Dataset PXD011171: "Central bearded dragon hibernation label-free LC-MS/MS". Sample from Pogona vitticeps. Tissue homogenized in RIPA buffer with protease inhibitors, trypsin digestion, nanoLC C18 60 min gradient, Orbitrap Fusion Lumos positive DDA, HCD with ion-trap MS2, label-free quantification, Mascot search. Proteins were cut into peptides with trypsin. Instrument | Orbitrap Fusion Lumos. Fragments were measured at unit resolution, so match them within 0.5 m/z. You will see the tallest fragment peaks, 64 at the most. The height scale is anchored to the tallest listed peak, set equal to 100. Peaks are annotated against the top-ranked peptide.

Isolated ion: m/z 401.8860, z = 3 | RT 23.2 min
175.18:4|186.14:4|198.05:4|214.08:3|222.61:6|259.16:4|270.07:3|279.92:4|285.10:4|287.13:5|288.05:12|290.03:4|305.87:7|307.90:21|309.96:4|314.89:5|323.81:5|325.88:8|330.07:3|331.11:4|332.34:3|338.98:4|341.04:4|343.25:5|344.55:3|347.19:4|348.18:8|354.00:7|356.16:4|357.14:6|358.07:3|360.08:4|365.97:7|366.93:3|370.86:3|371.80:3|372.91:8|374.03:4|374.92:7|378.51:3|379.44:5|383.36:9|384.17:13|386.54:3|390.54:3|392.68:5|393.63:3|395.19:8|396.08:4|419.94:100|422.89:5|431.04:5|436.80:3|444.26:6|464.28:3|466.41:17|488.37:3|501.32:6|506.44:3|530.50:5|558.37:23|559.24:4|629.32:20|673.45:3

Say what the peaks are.
y6 558.37, y7 629.32, y10++ 466.41, b6++ 288.05, y12+++ 372.91, y4 444.26, y5 501.32, y3 347.19, y6 13C 559.24, y1 175.18

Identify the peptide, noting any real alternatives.
SGKSSKAGGPATR, 0.99

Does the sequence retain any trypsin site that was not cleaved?
Missed cleavages: 2; C-terminal to K3 and K6.

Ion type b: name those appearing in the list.
b6.

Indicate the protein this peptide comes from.
Neurosecretory protein VGF (VGF, A0A6J0TCD3), residues 473 to 485.

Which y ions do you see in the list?
y1, y3, y4, y5, y6, y7, y10 and y12.